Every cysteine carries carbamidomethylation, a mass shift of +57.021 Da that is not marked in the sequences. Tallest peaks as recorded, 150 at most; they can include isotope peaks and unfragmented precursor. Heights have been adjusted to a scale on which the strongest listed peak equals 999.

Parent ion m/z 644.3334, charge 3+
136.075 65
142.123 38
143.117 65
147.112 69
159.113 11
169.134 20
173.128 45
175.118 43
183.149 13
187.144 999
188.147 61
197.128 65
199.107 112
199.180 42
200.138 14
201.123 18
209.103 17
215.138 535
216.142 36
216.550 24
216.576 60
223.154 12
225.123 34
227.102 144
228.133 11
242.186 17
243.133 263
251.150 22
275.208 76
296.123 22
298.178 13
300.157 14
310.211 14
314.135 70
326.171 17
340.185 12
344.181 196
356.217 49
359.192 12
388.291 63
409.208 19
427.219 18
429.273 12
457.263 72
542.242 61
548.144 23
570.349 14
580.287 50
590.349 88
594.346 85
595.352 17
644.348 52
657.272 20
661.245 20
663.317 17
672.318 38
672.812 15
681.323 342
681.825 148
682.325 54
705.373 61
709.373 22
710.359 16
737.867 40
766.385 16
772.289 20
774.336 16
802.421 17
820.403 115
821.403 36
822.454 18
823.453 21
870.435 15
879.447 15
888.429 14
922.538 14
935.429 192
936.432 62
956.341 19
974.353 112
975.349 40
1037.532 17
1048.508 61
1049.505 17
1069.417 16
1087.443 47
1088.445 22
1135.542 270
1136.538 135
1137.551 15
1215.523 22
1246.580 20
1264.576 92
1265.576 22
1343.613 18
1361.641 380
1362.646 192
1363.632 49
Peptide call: TLEIIPESLDDDSDIKK [0.99]
Modifications: none
Calculated monoisotopic mass: 1929.9783 Da
Intensity explained: 80%
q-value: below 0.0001
Protein: Dynamin N-terminal domain-containing protein (SMU_682, Q8DV34)
Order not shown by the fragments: T1-L2, S13-D14
Matched peaks:
  147.11 y1+
  173.13 int. SL-CO
  187.14 a2+
  188.15 a2+ 13C
  197.13 b2-H2O+
  199.11 int. PE-CO
  201.12 int. SL
  215.14 b2+
  216.14 b2+ 13C
  225.12 int. LE-H2O
  227.10 int. PE
  242.19 int. IK
  243.13 int. LE
  275.21 y2+
  296.12 int. PES-H2O
  314.14 int. PES
  326.17 b3-H2O+
  340.19 int. IPE
  344.18 b3+
  356.22 int. LEI
  388.29 y3+
  427.22 int. IPES
  457.26 b4+
  542.24 int. PESLD
  570.35 b5+
  590.35 y5+
  657.27 int. PESLDD
  672.32 y12-H2O++
  681.32 y12++
  681.83 y12++ 13C
  682.33 y12++ 13C2
  705.37 y6+
  737.87 y13++
  820.40 y7+
  821.40 y7+ 13C
  935.43 y8+
  936.43 y8+ 13C
  1048.51 y9+
  1049.51 y9+ 13C
  1135.54 y10+
  1136.54 y10+ 13C
  1137.55 y10+ 13C2
  1246.58 y11-H2O+
  1264.58 y11+
  1265.58 y11+ 13C
  1343.61 y12-H2O+
  1361.64 y12+
  1362.65 y12+ 13C

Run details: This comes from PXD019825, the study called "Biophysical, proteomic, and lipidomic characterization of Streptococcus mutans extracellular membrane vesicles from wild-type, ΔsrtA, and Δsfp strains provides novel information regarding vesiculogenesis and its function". The sample originates from Streptococcus mutans serotype C. Experimental condition: material: cytoplasmic membrane; medium: Terleckyj defined medium; genotype: srtA deletion. The protease here was trypsin. Which instrument? Q Exactive HF.